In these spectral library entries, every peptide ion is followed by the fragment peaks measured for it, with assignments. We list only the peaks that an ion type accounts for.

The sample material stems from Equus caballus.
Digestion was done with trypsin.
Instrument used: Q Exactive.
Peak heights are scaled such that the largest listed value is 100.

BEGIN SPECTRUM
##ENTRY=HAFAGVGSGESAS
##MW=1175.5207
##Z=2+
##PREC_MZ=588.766
102.05   44 "imm. E"
106.05   28 "y1+"
110.07   88 "imm. H"
127.05   6 "int. GS-H2O"
145.06   6 "int. GS"
159.08   73 "y2-H2O+"
177.09   39 "y2+"
181.11   12 "a2+"
187.07   68 "int. GE"
189.09   55 "int. ES-CO"
199.07   11 "int. ES-H2O"
209.10   77 "b2+"
217.08   84 "int. ES"
246.11   27 "y3-H2O+"
256.09   63 "int. SGE-H2O"
274.10   23 "int. SGE"
331.12   9 "int. GSGE"
338.16   20 "b3-H2O+"
355.17   27 "b8-H2O++"
356.17   26 "b3+"
383.68   41 "b9-H2O++"
427.21   18 "b4+"
448.20   32 "b10-H2O++"
484.23   40 "b5+"
555.30   30 "a6+"
583.30   100 "b6+"
640.32   65 "b7+"
709.34   9 "b8-H2O+"
727.35   55 "b8+"
766.36   9 "b9-H2O+"
784.37   44 "b9+"
885.42   7 "a10+"
895.40   6 "b10-H2O+"
913.41   35 "b10+"
982.44   60 "b11-H2O+"
1000.44   22 "b11+"
END SPECTRUM
Confidence in the match: 99%